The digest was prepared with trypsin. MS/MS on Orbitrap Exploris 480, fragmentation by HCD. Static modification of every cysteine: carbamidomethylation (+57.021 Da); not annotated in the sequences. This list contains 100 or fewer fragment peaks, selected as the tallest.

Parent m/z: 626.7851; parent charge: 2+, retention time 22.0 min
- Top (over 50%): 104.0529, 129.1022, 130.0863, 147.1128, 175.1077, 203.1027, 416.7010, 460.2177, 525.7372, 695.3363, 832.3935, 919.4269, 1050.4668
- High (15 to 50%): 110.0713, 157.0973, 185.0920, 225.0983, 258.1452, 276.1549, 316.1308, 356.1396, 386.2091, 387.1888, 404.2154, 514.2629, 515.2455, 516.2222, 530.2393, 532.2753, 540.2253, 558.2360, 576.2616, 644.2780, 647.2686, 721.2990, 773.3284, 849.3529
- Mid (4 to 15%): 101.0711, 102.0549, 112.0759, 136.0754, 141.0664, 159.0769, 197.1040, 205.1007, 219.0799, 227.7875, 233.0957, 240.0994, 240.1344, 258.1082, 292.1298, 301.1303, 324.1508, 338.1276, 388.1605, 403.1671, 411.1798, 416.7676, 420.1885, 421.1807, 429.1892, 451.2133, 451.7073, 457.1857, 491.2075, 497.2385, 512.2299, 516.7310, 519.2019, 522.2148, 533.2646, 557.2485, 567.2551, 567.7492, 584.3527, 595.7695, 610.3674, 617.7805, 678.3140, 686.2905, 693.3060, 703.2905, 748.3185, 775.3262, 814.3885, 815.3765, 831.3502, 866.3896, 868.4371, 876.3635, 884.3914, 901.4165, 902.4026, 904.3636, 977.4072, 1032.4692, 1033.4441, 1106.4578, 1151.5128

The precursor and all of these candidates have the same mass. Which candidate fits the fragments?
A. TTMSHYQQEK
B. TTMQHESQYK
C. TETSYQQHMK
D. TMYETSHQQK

TTMSHYQQEK, candidate A. Matched b and y ions per candidate: 19 for A, 9 for B, 4 for C and 5 for D.

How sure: near certain, 99%
Fragment matches: {"101.0711": "imm. Q", "102.0549": "imm. E", "104.0529": "imm. M", "110.0713": "imm. H", "129.1022": "y1-H2O", "130.0863": "y1-NH3", "136.0754": "imm. Y", "147.1128": "y1", "175.1077": "a2", "185.0920": "b2-H2O", "197.1040": "internal SH-CO", "203.1027": "b2", "205.1007": "internal TM-CO", "219.0799": "internal MS", "225.0983": "internal SH", "233.0957": "internal TM", "240.0994": "internal QE-H2O", "258.1082": "internal QE", "258.1452": "y2-H2O", "276.1549": "y2", "292.1298": "internal YQ", "301.1303": "internal HY", "316.1308": "b3-H2O", "338.1276": "internal MSH-H2O", "356.1396": "internal MSH", "387.1888": "y3-NH3", "388.1605": "internal SHY", "403.1671": "b4-H2O", "404.2154": "y3", "416.7010": "y6^2+", "420.1885": "internal YQQ", "429.1892": "internal HYQ", "451.2133": "y7-H2O^2+", "451.7073": "y7-NH3^2+", "457.1857": "internal TMSH", "460.2177": "y7^2+", "514.2629": "y4-H2O", "515.2455": "y4-NH3", "516.2222": "internal SHYQ", "516.7310": "y8-H2O^2+", "519.2019": "internal MSHY", "525.7372": "y8^2+", "530.2393": "a5", "532.2753": "y4", "540.2253": "b5-H2O", "557.2485": "internal HYQQ", "558.2360": "b5", "567.2551": "y9-H2O^2+", "567.7492": "y9-NH3^2+", "576.2616": "y9^2+", "617.7805": "precursor-H2O^2+", "678.3140": "y5-NH3", "693.3060": "a6", "695.3363": "y5", "703.2905": "b6-H2O", "721.2990": "b6", "814.3885": "y6-H2O", "815.3765": "y6-NH3", "831.3502": "b7-H2O", "832.3935": "y6", "849.3529": "b7", "901.4165": "y7-H2O", "902.4026": "y7-NH3", "919.4269": "y7", "977.4072": "b8", "1033.4441": "y8-NH3", "1050.4668": "y8", "1106.4578": "b9", "1151.5128": "y9"}